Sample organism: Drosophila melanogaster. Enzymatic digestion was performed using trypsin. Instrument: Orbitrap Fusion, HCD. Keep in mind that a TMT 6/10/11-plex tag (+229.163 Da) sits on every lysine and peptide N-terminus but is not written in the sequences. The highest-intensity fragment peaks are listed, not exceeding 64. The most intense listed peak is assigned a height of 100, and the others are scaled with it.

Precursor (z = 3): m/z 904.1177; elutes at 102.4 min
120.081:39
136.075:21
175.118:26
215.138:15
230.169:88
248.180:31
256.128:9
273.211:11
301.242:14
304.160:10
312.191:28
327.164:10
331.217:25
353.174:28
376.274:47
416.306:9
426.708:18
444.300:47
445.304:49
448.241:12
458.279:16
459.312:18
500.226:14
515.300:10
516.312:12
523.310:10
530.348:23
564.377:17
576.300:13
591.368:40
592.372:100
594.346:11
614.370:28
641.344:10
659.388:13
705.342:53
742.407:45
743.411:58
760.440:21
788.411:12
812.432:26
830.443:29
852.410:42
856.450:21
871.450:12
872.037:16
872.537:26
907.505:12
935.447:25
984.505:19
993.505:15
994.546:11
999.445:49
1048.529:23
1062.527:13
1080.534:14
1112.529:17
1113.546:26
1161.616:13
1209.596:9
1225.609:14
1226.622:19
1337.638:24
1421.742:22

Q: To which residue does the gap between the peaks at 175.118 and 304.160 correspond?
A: The gap is 129.042, which matches glutamate (E), residue mass 129.043.

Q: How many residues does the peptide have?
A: The peptide is 22 residues long.

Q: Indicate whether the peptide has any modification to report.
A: None to report.

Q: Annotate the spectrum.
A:
ion	m/z
imm(F)	120.081
imm(Y)	136.075
y1	175.118
cleaved tag	230.169
y2	304.160
b2	458.279
b3	515.300
y4	516.312
b4	614.370
y6	742.407
b5	743.411
b6-H2O	812.432
b6	830.443
y7	856.450
y8	984.505
b7	993.505
b8-H2O	1062.527
b8	1080.534
y9	1113.546
y10-NH3	1209.596
y10	1226.622
b11	1337.638

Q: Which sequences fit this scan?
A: LDGVESYSAGEFLEQNPELVER
How sure: high
Runners-up: nothing close

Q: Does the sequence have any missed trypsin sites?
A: No, none.

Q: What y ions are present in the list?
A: y1, y2, y4, y6, y7, y8, y9 and y10.